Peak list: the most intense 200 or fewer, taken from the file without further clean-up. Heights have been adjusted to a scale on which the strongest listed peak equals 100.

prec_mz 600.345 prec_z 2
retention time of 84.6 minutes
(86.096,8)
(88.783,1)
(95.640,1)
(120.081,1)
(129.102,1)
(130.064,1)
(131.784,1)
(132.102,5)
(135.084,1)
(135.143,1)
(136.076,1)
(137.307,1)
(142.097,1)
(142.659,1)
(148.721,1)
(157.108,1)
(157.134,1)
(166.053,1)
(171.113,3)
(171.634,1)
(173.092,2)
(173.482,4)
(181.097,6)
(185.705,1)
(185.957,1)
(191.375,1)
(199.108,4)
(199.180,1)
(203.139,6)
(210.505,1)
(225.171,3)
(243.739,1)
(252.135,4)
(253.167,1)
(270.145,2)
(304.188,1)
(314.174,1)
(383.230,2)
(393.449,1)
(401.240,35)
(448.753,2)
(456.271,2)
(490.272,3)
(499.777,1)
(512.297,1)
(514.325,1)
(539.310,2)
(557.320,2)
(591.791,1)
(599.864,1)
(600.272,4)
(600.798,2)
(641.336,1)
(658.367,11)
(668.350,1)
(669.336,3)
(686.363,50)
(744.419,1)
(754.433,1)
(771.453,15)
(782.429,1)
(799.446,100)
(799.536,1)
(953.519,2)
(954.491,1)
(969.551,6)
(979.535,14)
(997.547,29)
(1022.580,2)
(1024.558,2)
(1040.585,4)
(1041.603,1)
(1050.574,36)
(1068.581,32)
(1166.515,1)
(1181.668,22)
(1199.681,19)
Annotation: 132.102: y1+ | 203.139: y2+ | 304.188: y3+ | 401.240: y4+ | 514.325: y5+ | 744.419: y7+ | 456.271: b3+ | 557.320: b4+ | 686.363: b5+ | 799.446: b6+ | 448.753: b7++ | 997.547: b8+ | 1068.581: b9+ | 383.230: y4-H2O+ | 253.167: b2-NH3+ | 539.310: b4-H2O+ | 668.350: b5-H2O+ | 669.336: b5-NH3+ | 979.535: b8-H2O+ | 490.272: b8-H2O++ | 1050.574: b9-H2O+ | 658.367: a5+ | 771.453: a6+ | 969.551: a8+ | 1040.585: a9+ | 1199.681: parent+ | 171.113: internal PT-CO | 173.092: internal TA | 181.097: internal PT-H2O | 199.108: internal PT | 252.135: internal PTA-H2O | 270.145: internal PTA | 86.096: imm(L/I)
Match: RLWTEIPTAI
Assignment confidence: 0.99
Explained intensity: 86% | Cleavages seen: 7 of 9 | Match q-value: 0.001 | Protein match: Inositol 1,4,5-trisphosphate-gated calcium channel ITPR3 (ITPR3, Q14573) | Taxon: Homo sapiens | Measured neutral mass: 1198.675 Da | Residues the ladder does not order: R1-W3

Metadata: The sample under study is from Homo sapiens. Conditions of this sample: run type: fraction series; strain: SK-N-MC expressing HLA-A*02:01; material: cells; health: Ewing sarcoma; treatment: untreated; extract: HLA class I peptides (bb7.2 immunoprecipitation); fraction: 1. The peptides went into the measurement without being digested by a protease. Run on Orbitrap Fusion.